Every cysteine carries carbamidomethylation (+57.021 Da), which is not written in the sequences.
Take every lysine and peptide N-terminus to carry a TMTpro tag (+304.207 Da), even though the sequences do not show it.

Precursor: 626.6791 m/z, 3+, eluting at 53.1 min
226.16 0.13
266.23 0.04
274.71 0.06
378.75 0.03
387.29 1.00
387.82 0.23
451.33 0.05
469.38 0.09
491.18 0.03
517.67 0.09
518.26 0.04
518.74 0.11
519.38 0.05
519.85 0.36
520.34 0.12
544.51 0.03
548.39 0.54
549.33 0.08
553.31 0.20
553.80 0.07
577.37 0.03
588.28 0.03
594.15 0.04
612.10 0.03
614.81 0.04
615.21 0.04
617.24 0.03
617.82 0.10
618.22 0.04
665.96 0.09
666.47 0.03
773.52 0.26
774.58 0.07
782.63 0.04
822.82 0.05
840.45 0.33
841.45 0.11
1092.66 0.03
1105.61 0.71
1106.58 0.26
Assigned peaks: y1 +K (451.33), y1²⁺ (226.16), y2 +P (548.39), y2²⁺ (274.71), y4 +PQ (773.52), y4²⁺ (387.29), y7²⁺ +PPA (519.85), y8²⁺ +D (577.37), b4 (840.45), b5²⁺ +P (469.38), b6²⁺ +P (517.67), b7 +A (1105.61), b7²⁺ (553.31), b9²⁺ +PQ (665.96), b7-H2O²⁺ (544.51), y2 M+1 (549.33), y4 M+1 (774.58), b4 M+1 (841.45), b7 M+1 (1106.58)
Candidate: YQEDPPAPQPK
Conf.: high, 99%
Modifications: only the fixed ones
Theoretical neutral mass: 1877.0180 Da
Error: -1.3 ppm
Share of listed intensity explained: 79%
Bonds covered: 7 of 10
Protein match: Tight junction protein 2 (TJP2, Q9UDY2)
Measured neutral mass: 1877.015 Da
Residues whose order the peaks leave open: Y1-E3, P8-Q9

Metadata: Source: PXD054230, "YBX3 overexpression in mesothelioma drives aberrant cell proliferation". This sample is of Homo sapiens origin. The sample: material: cultured cells; extract: OOPS interface (RNA-bound proteins); mixed conditions: mesothelioma patient-derived cell lines 7T, 8T, 13T and healthy primary control cells. Digest: trypsin. The measurements used Orbitrap Fusion Lumos as the mass spectrometer and CID for fragmentation. The fragment scans are low resolution (about ±0.5 m/z).